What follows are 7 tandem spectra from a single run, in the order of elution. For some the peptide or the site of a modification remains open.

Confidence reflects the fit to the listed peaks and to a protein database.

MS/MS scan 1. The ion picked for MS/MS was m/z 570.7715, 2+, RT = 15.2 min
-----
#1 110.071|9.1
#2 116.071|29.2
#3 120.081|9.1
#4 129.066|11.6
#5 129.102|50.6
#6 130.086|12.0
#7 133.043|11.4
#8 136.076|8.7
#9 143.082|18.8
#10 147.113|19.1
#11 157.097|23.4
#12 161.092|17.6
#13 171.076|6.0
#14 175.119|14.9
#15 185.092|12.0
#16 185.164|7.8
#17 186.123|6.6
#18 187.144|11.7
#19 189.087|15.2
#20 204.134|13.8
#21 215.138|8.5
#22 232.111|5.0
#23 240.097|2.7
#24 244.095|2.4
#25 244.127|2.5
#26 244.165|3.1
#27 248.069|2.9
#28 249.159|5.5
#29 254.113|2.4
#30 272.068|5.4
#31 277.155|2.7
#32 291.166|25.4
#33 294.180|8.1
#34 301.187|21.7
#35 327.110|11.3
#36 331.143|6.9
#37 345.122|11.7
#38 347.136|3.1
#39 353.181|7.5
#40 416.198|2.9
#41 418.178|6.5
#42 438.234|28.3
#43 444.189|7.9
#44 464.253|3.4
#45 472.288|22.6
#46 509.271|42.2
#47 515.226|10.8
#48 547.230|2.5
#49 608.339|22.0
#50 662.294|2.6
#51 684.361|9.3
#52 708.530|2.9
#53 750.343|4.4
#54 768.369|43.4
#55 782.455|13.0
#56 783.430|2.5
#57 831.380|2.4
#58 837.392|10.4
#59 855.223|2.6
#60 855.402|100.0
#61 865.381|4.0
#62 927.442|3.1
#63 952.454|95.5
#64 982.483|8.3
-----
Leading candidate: STPSC[+57.0215]VAFSGK (prob. 99%)
Modified residues: carbamidomethylation on C5
Elemental formula: C48H77N13O17S
Fragment assignments:
120.081,immonium F
129.102,y1-18
130.086,y1-17
133.043,immonium C(cam)
147.113,y1
157.097,int. PS-28
161.092,a2
171.076,b2-18
185.092,int. PS
186.123,y2-18
189.087,b2
204.134,y2
248.069,int. SC[+57.0215]
291.166,y3
327.110,int. PSC[+57.0215]-18
331.143,int. C[+57.0215]VA
345.122,int. PSC[+57.0215]
347.136,int. SC[+57.0215]V
418.178,int. SC[+57.0215]VA
438.234,y4
444.189,int. PSC[+57.0215]V
509.271,y5
515.226,int. PSC[+57.0215]VA
608.339,y6
662.294,int. PSC[+57.0215]VAF
768.369,y7
837.392,y8-18
855.402,y8
952.454,y9

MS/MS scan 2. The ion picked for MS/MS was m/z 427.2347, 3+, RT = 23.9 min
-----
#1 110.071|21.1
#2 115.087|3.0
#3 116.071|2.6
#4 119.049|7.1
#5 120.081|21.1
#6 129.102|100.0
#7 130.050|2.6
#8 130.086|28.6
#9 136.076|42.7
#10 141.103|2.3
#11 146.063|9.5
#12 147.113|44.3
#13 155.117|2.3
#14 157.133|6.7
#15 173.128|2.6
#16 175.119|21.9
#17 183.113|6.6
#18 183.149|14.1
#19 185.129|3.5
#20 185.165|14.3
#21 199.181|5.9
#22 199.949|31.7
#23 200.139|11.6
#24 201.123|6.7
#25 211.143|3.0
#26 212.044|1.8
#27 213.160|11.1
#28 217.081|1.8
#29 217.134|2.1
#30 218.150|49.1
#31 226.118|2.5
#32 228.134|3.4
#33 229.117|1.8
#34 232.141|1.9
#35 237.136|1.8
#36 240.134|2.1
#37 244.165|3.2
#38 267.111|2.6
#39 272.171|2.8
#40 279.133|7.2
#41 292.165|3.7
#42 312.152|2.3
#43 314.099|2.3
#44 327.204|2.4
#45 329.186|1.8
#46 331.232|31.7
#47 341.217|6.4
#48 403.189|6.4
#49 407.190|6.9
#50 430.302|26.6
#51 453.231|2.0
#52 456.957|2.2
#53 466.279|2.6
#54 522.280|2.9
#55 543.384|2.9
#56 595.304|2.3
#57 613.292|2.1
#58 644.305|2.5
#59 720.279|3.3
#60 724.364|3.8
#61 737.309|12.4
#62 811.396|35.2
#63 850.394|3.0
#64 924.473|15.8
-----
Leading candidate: YKDSENLVIAK (prob. 99%)
Modified residues: none
Elemental formula: C57H94N14O19
Protein match: Protein disulfide-isomerase (LOC551435, A0A7M7SQD3)
Taxon: Apis mellifera
Fragment assignments:
129.102,y1-18
130.086,y1-17
136.076,immonium Y
147.113,y1
200.139,y2-18
201.123,y2-17
218.150,y2
292.165,b2
327.204,int. NLV
331.232,y3
407.190,b3
430.302,y4
543.384,y5
720.279,b6-17
737.309,b6
850.394,b7

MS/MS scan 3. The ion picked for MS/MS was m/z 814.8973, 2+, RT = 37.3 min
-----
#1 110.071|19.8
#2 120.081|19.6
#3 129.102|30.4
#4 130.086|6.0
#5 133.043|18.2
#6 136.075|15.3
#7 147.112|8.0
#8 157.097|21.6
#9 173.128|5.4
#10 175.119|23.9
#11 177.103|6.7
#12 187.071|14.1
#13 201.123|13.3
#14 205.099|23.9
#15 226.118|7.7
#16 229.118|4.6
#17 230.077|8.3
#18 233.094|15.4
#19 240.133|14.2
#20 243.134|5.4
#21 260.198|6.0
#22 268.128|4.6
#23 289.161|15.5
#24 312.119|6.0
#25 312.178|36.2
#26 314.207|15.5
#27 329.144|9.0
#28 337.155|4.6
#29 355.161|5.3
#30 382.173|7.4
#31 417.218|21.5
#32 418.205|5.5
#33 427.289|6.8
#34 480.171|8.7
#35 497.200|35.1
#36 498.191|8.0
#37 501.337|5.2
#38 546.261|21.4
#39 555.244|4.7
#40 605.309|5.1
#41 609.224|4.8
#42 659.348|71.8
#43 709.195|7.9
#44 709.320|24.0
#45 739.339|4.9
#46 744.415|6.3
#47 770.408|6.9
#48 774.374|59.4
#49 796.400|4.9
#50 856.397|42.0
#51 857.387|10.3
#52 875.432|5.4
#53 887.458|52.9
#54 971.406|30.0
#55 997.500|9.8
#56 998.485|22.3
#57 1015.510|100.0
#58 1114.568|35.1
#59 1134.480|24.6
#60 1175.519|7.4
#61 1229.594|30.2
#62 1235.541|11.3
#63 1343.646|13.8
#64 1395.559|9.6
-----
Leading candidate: EGVNDVQIDLQENR (prob. 99%)
Modified residues: none
Elemental formula: C66H109N21O27
Protein match: Copper transport protein ATOX1 (725138, A0A7M7G7W8)
Taxon: Apis mellifera
Fragment assignments:
129.102,int. GV-28
157.097,int. GV
175.119,y1
187.071,b2
201.123,int. ID-28
229.118,int. ID
230.077,int. ND
268.128,b3-18
289.161,y2
329.144,int. VND
382.173,b4-18
418.205,y3
497.200,b5-18
498.191,b5-17
546.261,y4
659.348,y5
774.374,y6
887.458,y7
997.500,y8-18
998.485,y8-17
1015.510,y8
1114.568,y9
1229.594,y10
1343.646,y11

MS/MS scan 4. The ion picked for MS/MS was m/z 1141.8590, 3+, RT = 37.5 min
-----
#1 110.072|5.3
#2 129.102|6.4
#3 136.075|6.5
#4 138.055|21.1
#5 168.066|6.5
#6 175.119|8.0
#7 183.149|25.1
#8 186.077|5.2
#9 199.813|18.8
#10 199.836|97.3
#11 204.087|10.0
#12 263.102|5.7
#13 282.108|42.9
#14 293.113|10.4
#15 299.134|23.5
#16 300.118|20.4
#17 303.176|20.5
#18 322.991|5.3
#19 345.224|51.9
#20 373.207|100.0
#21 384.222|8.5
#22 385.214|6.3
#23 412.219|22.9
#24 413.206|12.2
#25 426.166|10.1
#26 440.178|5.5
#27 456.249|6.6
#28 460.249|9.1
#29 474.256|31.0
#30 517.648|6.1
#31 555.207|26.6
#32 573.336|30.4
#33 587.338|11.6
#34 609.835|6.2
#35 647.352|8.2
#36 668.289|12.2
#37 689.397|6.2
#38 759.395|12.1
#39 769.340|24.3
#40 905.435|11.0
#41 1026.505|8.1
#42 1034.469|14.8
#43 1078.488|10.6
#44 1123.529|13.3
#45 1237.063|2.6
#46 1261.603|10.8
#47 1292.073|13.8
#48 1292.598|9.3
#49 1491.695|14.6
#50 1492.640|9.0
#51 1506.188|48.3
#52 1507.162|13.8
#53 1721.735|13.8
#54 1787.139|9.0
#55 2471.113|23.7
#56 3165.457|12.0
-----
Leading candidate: DSPLPSNIQTGGTPTHVDDETGGIEEESKEQR (prob. 90%)
Modified residues: none
Elemental formula: C140H223N41O59
Protein match: Nuclear protein MDM1 (LOC552243, A0A7M7LT93)
Taxon: Apis mellifera
Fragment assignments:
110.072,immonium H
175.119,y1
282.108,b3-18
299.134,int. PSN
300.118,b3
303.176,y2
412.219,int. LPSN
413.206,b4
647.352,y5
905.435,y7
1034.469,y8
1078.488,y19^2
1261.603,y11
1292.073,y24-17^2
1491.695,y13
1506.188,y28^2
1721.735,y15

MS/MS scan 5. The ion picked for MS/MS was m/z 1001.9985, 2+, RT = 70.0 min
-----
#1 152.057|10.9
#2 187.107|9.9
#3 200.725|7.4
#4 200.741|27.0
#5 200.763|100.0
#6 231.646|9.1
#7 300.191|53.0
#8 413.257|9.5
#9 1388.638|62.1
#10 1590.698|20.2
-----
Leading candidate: SVLISDPVDAC[+57.0215]C[+57.0215]GELLVR (prob. 60%)
Fragment assignments:
187.107,b2
300.191,b3
1590.698,y14

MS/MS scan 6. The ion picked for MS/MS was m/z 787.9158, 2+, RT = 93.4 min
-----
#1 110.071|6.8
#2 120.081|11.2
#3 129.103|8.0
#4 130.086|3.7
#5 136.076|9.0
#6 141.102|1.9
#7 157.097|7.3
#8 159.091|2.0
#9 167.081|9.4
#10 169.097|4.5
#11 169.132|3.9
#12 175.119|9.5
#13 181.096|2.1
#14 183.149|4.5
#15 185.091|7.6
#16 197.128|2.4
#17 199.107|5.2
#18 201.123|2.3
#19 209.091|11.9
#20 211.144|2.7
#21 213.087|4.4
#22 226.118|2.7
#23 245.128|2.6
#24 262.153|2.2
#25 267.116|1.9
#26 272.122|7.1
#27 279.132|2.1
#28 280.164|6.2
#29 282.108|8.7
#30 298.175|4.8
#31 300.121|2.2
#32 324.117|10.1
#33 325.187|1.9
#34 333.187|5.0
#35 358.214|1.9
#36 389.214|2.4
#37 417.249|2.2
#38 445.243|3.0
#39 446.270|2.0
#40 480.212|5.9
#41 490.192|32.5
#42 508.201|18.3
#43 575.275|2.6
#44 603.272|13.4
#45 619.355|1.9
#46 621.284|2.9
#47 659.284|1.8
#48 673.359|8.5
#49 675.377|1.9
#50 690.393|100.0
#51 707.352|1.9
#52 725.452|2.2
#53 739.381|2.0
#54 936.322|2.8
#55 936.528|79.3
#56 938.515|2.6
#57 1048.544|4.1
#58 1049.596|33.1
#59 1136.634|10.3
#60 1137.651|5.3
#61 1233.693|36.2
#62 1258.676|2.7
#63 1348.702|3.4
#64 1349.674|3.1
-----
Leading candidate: EPDPSLFVPFLASR (prob. 99%)
Modified residues: none
Elemental formula: C74H111N17O21
Protein match: Sodium-dependent multivitamin transporter isoform X1 (410454, A0A7M7GS17)
Taxon: Apis mellifera
Fragment assignments:
120.081,immonium F
157.097,int. PS-28
167.081,int. PS-18
169.132,int. VP-28
175.119,y1
185.091,int. PS
197.128,int. VP
199.107,a2
201.123,int. SL
209.091,b2-18
213.087,int. PD
245.128,y2-17
262.153,y2
280.164,int. PSL-18
298.175,int. PSL
324.117,b3-18
333.187,y3
358.214,int. PFL
445.243,int. PSLF
446.270,y4
508.201,b5-18
621.284,b6-18
673.359,y6-17
690.393,y6
936.528,y8
1049.596,y9
1136.634,y10
1233.693,y11
1348.702,y12

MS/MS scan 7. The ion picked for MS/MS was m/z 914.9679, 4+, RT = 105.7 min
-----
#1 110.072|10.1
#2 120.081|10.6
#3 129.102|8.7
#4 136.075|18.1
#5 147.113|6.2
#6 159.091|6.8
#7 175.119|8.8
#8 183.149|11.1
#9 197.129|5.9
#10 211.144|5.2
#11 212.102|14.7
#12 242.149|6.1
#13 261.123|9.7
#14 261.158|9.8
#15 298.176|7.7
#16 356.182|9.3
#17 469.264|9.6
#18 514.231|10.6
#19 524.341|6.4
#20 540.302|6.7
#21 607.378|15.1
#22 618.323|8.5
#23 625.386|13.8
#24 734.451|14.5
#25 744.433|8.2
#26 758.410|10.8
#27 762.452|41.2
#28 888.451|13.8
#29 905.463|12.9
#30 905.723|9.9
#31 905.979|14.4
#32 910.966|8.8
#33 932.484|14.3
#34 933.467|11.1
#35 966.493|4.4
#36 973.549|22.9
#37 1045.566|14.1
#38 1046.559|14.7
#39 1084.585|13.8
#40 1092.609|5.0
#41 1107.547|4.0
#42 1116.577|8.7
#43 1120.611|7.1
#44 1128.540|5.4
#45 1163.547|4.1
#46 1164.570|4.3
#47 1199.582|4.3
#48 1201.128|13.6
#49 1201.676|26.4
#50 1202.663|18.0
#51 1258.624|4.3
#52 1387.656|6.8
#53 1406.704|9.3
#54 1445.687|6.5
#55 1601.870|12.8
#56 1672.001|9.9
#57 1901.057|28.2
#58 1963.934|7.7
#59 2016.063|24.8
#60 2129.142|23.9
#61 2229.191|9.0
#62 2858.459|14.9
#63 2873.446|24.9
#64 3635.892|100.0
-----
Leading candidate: ELQLNPSDKEQYLQIPYPIGMDPVWQLAENK (prob. 60%)
Fragment assignments:
129.102,y1-18
136.075,immonium Y
147.113,y1
159.091,immonium W
261.158,y2
888.451,y7
1084.585,y9
1199.582,y10
1387.656,y12
1445.687,b12
2858.459,y24-17

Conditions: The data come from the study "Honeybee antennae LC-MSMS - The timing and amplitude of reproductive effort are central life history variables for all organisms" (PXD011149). Material from Apis mellifera was analysed. Digestion was done with trypsin. Analysis was carried out on Q Exactive.